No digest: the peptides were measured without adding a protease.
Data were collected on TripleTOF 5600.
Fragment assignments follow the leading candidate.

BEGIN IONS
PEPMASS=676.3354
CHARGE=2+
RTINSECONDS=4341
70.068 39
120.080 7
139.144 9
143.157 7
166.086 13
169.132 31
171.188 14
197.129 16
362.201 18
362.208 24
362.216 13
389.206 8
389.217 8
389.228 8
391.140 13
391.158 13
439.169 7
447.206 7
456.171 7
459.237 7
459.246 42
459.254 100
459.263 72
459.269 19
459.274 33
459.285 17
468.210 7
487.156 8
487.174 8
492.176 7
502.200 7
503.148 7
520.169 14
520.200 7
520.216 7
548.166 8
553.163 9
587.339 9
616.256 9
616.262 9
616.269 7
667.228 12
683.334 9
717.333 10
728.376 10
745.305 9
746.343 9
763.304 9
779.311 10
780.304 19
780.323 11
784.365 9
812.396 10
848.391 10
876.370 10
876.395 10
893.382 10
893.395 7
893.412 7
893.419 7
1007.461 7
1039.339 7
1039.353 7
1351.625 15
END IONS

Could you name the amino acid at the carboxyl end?
Phenylalanine, symbol F.

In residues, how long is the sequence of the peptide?
11 amino acid residues.

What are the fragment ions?
  166.086 y1 +F
  362.208 y3 +PV
  459.263 y4 +P
  520.169 b4
  667.228 b5 +F
  780.323 b6 +L
  893.412 b7 +L
  456.171 b4-CH4SO
  503.148 b4-NH3
  763.304 b6-NH3
  876.370 b7-NH3
  492.176 a4
  391.158 internal NEF
  520.200 internal ENEF
  120.080 imm F

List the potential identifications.
M[+15.9949]ENEFLLPPVF [99%]

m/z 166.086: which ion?
Ion y1 is the peak at m/z 166.086: the last residue (F), charge 1+.

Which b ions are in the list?
b4, b5, b6 and b7.